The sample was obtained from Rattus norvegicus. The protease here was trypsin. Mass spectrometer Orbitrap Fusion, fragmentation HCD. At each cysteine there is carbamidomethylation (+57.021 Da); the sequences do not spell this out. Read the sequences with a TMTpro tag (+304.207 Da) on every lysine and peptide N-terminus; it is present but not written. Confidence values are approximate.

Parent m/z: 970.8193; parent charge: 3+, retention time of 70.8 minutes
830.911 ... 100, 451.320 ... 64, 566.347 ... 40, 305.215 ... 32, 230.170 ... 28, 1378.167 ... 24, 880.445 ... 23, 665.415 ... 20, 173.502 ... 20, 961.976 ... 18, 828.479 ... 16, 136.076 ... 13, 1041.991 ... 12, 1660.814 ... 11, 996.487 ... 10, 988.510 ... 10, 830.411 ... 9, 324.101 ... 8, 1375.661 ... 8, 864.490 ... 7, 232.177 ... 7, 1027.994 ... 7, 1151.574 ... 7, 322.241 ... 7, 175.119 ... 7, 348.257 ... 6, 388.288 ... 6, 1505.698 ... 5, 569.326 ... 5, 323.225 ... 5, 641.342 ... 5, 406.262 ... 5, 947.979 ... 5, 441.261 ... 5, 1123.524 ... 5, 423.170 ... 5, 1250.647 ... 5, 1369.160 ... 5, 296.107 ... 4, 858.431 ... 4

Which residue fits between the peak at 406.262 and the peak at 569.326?
Gap of 163.064 observed, consistent with residue mass 163.063 for tyrosine (Y).

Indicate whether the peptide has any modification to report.
The answer is no.

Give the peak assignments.
m/z 451.320: y1+
m/z 566.347: y2+
m/z 665.415: y3+
m/z 828.479: y4+
m/z 988.510: y5+
m/z 1151.574: y6+
m/z 1250.647: y7+
m/z 406.262: b1+
m/z 569.326: b2+
m/z 441.261: b5++
m/z 641.342: b9++
m/z 1660.814: b12+
m/z 830.911: b12++
m/z 880.445: b13++
m/z 961.976: b14++
m/z 1041.991: b15++
m/z 1123.524: b16++
m/z 864.490: b5-NH3+
m/z 296.107: internal YC-CO
m/z 324.101: internal YC
m/z 423.170: internal VYC
m/z 136.076: imm(Y)
m/z 305.215: cleaved tag

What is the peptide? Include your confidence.
TYGVRPSSETYDVYCYVDK - almost certain

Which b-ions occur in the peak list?
b1, b2, b5, b9, b12, b13, b14, b15 and b16.

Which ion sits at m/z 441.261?
Peak m/z 441.261 -> b5++: the first 5 residues (TYGVR), charge 2+.

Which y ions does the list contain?
y1, y2, y3, y4, y5, y6 and y7.

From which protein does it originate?
Aggrecan core protein (Acan, P07897), residues 566 to 584 (not unique: other genes encoding it, 1).